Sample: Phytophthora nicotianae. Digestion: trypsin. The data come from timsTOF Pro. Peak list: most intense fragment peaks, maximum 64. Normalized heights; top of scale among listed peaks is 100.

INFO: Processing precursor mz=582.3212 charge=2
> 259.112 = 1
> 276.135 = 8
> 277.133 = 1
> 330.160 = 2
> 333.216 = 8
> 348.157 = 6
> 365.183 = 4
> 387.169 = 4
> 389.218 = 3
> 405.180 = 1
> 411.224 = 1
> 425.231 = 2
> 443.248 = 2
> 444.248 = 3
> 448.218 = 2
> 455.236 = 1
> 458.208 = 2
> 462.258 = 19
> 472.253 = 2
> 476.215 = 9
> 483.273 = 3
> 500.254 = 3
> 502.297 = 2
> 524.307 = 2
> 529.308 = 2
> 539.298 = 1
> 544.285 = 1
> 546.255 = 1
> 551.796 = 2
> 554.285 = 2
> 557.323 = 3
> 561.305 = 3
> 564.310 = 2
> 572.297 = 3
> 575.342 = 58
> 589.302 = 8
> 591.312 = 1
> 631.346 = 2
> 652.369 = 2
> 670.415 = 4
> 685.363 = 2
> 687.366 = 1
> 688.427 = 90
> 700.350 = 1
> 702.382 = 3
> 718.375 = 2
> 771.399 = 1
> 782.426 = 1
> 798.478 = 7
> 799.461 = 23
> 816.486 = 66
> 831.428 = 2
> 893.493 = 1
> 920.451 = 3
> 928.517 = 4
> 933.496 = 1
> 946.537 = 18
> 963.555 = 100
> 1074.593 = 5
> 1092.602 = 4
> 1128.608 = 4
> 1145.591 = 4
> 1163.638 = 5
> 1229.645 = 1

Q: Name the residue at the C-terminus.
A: The residue is lysine (K).

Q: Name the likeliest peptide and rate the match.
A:
  AEFQIIESVK (0.99)

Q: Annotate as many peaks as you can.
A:
| m/z | ion |
|---|---|
| 333.216 | y3 |
| 462.258 | y4 |
| 575.342 | y5 |
| 688.427 | y6 |
| 816.486 | y7 |
| 963.555 | y8 |
| 1092.602 | y9 |
| 348.157 | b3 |
| 476.215 | b4 |
| 589.302 | b5 |
| 702.382 | b6 |
| 831.428 | b7 |
| 444.248 | y4-H2O |
| 670.415 | y6-H2O |
| 798.478 | y7-H2O |
| 799.461 | y7-NH3 |
| 946.537 | y8-NH3 |
| 1074.593 | y9-H2O |
| 458.208 | b4-H2O |
| 685.363 | b6-NH3 |
| 448.218 | a4 |
| 561.305 | a5 |
| 1163.638 | prec |
| 276.135 | int(FQ) |
| 387.169 | int(EFQ-H2O) |
| 389.218 | int(FQI) |
| 405.180 | int(EFQ) |

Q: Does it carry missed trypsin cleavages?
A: The peptide contains none.

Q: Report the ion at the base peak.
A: m/z 963.555 is assigned as y8, that is, the last 8 residues (FQIIESVK), charge 1+.